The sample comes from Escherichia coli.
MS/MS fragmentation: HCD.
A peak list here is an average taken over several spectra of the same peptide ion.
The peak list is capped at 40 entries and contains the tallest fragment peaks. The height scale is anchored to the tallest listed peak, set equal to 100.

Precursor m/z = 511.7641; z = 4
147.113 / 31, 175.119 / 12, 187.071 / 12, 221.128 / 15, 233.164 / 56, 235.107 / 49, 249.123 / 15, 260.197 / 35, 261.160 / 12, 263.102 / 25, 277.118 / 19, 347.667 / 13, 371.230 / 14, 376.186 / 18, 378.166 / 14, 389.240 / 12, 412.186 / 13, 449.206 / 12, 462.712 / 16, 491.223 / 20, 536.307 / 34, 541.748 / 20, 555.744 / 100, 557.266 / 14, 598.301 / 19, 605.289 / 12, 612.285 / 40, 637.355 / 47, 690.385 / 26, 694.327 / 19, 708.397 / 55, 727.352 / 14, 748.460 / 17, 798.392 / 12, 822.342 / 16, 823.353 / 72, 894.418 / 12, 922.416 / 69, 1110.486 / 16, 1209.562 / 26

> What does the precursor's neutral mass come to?
2043.027 Da, where the mass equals 4 times (m/z − 1.00728).

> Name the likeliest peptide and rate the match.
GEVRN(deam)HETGELLATFELK
Match confidence: 0.99

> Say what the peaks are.
y1 = 147.113, b2 = 187.071, TF-CO internal = 221.128, TF internal = 249.123, y2 = 260.197, FE internal = 277.118, b6(2+) = 347.667, y3-H2O = 371.230, TFE internal = 378.166, y3 = 389.240, b7(2+) = 412.186, ATFE internal = 449.206, b8(2+) = 462.712, b9(2+) = 491.223, y4 = 536.307, b10(2+) = 555.744, b5 = 557.266, b11(2+) = 612.285, y5 = 637.355, y6-H2O = 690.385, b6 = 694.327, y6 = 708.397, b10 = 1110.486